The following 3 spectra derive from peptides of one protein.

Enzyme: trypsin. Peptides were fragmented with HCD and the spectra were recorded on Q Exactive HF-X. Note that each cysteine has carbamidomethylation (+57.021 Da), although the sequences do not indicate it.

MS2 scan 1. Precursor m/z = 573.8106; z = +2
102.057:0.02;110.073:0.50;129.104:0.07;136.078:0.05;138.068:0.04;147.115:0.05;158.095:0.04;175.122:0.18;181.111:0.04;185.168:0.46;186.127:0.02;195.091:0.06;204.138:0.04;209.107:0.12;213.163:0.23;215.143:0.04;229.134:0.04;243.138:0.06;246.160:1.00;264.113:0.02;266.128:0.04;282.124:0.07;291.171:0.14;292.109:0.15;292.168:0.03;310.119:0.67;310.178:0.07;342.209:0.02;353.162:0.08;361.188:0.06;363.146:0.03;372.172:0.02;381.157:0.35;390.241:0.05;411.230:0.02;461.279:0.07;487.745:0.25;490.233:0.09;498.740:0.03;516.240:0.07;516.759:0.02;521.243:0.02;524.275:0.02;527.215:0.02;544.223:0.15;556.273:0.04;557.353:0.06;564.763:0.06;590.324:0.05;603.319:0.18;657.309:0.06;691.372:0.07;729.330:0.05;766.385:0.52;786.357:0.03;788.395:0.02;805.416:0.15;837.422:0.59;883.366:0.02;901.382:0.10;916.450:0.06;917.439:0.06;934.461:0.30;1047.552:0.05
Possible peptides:
* VLENTEAVSGK	0.99
Peak annotations:
147.115 → y1
204.138 → y2
291.171 → y3
390.241 → y4
461.279 → y5
590.324 → y6
691.372 → y7
805.416 → y8
934.461 → y9
1047.552 → y10
524.275 → y10²⁺
213.163 → b2
342.209 → b3
129.104 → y1-H2O
186.127 → y2-H2O
788.395 → y8-NH3
916.450 → y9-H2O
917.439 → y9-NH3
185.168 → a2
102.057 → E immonium

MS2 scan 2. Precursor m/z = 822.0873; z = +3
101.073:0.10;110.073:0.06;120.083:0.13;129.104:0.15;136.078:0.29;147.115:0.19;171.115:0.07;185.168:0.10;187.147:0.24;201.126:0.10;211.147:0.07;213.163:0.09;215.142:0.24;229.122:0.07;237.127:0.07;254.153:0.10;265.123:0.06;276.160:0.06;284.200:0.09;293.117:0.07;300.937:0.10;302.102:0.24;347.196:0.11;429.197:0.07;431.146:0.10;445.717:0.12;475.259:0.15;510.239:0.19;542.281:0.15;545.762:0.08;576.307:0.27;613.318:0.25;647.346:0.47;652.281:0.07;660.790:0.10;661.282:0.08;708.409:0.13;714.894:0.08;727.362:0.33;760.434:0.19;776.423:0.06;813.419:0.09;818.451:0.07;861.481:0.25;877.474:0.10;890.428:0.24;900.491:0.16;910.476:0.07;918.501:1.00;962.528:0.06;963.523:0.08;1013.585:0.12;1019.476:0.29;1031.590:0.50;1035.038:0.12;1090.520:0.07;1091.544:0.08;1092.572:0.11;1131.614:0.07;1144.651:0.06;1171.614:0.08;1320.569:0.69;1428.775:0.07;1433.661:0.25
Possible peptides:
* HYQLANYEADDIIGTLATQAEK	0.99
Peak annotations:
147.115 → y1
276.160 → y2
347.196 → y3
475.259 → y4
576.307 → y5
647.346 → y6
760.434 → y7
861.481 → y8
918.501 → y9
1031.590 → y10
429.197 → b3
542.281 → b4
613.318 → b5
727.362 → b6
890.428 → b7
445.717 → b7²⁺
1019.476 → b8
510.239 → b8²⁺
1090.520 → b9
545.762 → b9²⁺
1320.569 → b11
660.790 → b11²⁺
1433.661 → b12
129.104 → y1-H2O
900.491 → y9-H2O
1013.585 → y10-H2O
652.281 → b11-NH3²⁺
171.115 → internal IG
187.147 → internal TL-CO
201.126 → internal DI-CO
215.142 → internal TL
229.122 → internal DI
265.123 → internal YE-CO
284.200 → internal IIG
293.117 → internal YE
302.102 → internal ADD
431.146 → internal EADD
101.073 → Q immonium
110.073 → H immonium
136.078 → Y immonium

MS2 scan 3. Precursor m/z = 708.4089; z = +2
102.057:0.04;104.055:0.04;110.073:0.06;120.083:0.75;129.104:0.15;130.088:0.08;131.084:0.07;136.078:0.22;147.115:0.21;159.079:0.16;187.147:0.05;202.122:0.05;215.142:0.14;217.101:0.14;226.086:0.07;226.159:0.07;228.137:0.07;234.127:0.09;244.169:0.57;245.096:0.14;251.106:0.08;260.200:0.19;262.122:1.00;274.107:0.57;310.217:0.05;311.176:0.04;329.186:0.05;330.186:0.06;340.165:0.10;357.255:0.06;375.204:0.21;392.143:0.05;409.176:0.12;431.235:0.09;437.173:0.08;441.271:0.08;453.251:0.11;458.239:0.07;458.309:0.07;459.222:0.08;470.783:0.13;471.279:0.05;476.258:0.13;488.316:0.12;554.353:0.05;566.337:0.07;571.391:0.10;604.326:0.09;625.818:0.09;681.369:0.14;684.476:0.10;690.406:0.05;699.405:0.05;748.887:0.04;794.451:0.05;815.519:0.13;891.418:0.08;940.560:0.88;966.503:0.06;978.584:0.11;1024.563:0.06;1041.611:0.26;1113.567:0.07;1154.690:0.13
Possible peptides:
* FNLTPNQIIDLK	0.99
Peak annotations:
147.115 → y1
260.200 → y2
488.316 → y4
940.560 → y8
470.783 → y8²⁺
1041.611 → y9
1154.690 → y10
262.122 → b2
375.204 → b3
476.258 → b4
129.104 → y1-H2O
130.088 → y1-NH3
245.096 → b2-NH3
1024.563 → b9-NH3
234.127 → a2
699.405 → parent-H2O²⁺
187.147 → internal LT-CO
215.142 → internal LT
228.137 → internal NL
311.176 → internal NLT-H2O
329.186 → internal NLT
340.165 → internal PNQ
453.251 → internal PNQI
566.337 → internal PNQII
681.369 → internal PNQIID
120.083 → F immonium
Probable second peptide in the scan: TGDYYMIITIPK [z=2] - b2 159.079, y2 244.169, b3 274.107, y3 357.255, b4 437.173, y5 571.391, y6 684.476, y7 815.519, y8 978.584

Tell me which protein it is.
DNA polymerase I (polA, A0A1D2LXK9, Brochothrix thermosphacta).

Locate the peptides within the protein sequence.
HYQLANYEADDIIGTLATQAEK (103-124), FNLTPNQIIDLK (171-182), VLENTEAVSGK (216-226).

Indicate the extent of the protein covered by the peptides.
Together they cover 45 out of 879 residues (5%).